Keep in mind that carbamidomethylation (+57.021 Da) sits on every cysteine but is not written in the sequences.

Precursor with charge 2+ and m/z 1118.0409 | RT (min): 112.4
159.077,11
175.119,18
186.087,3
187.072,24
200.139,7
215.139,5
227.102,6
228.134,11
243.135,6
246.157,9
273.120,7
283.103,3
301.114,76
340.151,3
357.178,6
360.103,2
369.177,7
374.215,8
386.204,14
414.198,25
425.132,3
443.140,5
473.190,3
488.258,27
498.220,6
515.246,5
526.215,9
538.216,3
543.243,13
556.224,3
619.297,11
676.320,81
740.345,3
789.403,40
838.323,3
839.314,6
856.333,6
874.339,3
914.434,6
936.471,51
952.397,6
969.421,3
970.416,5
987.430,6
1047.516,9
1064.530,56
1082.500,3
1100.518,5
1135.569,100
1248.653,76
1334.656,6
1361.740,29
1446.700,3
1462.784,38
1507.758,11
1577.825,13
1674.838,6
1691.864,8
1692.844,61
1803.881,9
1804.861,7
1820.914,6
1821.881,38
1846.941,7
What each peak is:
m/z 175.119: y1+
m/z 246.157: y2+
m/z 374.215: y3+
m/z 488.258: y4+
m/z 619.297: y5+
m/z 676.320: y6+
m/z 789.403: y7+
m/z 936.471: y8+
m/z 1064.530: y9+
m/z 1135.569: y10+
m/z 1248.653: y11+
m/z 1361.740: y12+
m/z 1462.784: y13+
m/z 1577.825: y14+
m/z 1692.844: y15+
m/z 1821.881: y16+
m/z 187.072: b2+
m/z 301.114: b3+
m/z 414.198: b4+
m/z 543.243: b5+
m/z 874.339: b8+
m/z 987.430: b9+
m/z 1100.518: b10+
m/z 1047.516: y9-NH3+
m/z 1674.838: y15-H2O+
m/z 1803.881: y16-H2O+
m/z 1804.861: y16-NH3+
m/z 283.103: b3-H2O+
m/z 526.215: b5-NH3+
m/z 856.333: b8-H2O+
m/z 969.421: b9-H2O+
m/z 1082.500: b10-H2O+
m/z 159.077: a2+
m/z 273.120: a3+
m/z 386.204: a4+
m/z 515.246: a5+
m/z 186.087: int(AN)
m/z 200.139: int(NL-CO)
m/z 215.139: int(TL)
m/z 228.134: int(NL)
m/z 243.135: int(LE)
m/z 357.178: int(NLE)
m/z 360.103: int(EN[Deamidated]D)
m/z 473.190: int(LEN[Deamidated]D)
Interpretation: DANLEN[Deamidated]DTLLAQFLGMNQAR [very high]
Formula: C94H151N27O34S; Monoisotopic mass: 2234.0637 Da; Bonds covered: 18 of 19; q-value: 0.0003; Species: Myxococcus xanthus; Neutral mass: 2234.067 Da

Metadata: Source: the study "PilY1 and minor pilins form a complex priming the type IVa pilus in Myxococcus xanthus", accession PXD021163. The sample was sourced from Myxococcus xanthus DK 1622. Digest: trypsin. Measured on Q Exactive.